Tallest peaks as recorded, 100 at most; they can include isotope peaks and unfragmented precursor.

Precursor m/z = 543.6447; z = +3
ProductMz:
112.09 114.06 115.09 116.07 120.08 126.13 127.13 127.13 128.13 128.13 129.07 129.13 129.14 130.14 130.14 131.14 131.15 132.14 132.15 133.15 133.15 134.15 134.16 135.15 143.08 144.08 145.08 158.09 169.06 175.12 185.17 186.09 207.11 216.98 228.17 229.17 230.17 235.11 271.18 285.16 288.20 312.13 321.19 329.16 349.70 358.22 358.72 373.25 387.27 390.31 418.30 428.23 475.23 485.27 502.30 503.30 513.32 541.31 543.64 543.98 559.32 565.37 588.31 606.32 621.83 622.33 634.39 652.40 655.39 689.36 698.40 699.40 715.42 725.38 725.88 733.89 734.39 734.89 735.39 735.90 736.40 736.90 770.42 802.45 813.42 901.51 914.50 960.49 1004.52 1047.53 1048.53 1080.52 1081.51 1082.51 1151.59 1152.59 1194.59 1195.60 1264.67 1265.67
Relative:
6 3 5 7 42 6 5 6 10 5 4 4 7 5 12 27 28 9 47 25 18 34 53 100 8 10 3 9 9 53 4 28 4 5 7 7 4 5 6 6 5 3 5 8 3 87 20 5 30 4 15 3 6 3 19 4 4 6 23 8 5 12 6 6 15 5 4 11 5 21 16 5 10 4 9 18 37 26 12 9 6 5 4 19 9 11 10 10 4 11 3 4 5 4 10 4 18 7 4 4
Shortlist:
1) (tmtpro)-IFSFDGRDVLR, probability 0.99
Molecular formula: C68[13C]7H118N18[15N]2O20
Precursor error: +7.1 ppm
Matched intensity: 71%
Bonds covered: 8 of 10
From protein: Collagen alpha-1(XVIII) chain (Col18a1, P39061)
Protein positions: 1690-1700
Organism: Mus musculus
Neutral mass: 1627.912 Da
Fragment assignments: tag reporter (135.15); y6^2+ (358.22); tag reporter (134.16); y1 (175.12); tag reporter (132.15); immonium F (120.08); tag reporter (134.15); y3 (387.27); tag reporter (131.15); tag reporter (131.14); tag reporter (133.15); precursor^3+ (543.64); y6^2+ iso1 (358.72); y4 (502.30); y10-NH3 (1194.59); tag reporter (133.15); y6-NH3 (698.40); b1 (418.30); b8^2+ (621.83); tag reporter (130.14); b2 (565.37); y9-NH3 (1047.53); b3 (652.40); tag reporter (128.13); b5 (914.50); y6 (715.42); y8-NH3 (960.49); y1-NH3 (158.09); y7-NH3 (813.42); tag reporter (132.14); internal DGR (329.16); precursor^3+ iso1 (543.98); y10-NH3 iso1 (1195.60); tag reporter (129.14); y10^2+ (606.32); y2-NH3 (271.18); immonium R-NH3 (112.09); tag reporter (126.13); tag reporter (127.13); y2 (288.20); y6-NH3 iso1 (699.40); tag reporter (127.13); tag reporter (130.14); b8^2+ iso1 (622.33); y5-NH3^2+ (321.19); internal FS (235.11); tag reporter (128.13); tag reporter (129.13); b3-H2O (634.39); y4 iso1 (503.30); a1 (390.31); internal FS-CO (207.11); internal GRDV (428.23); y4-NH3 (485.27); y9-NH3 iso1 (1048.53); y6-NH3^2+ (349.70)

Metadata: Material from Mus musculus was analysed. Sample details: material: heart tissue; fraction: 31. Digest: trypsin. MS2 spectra: HCD, acquired on Q Exactive HF.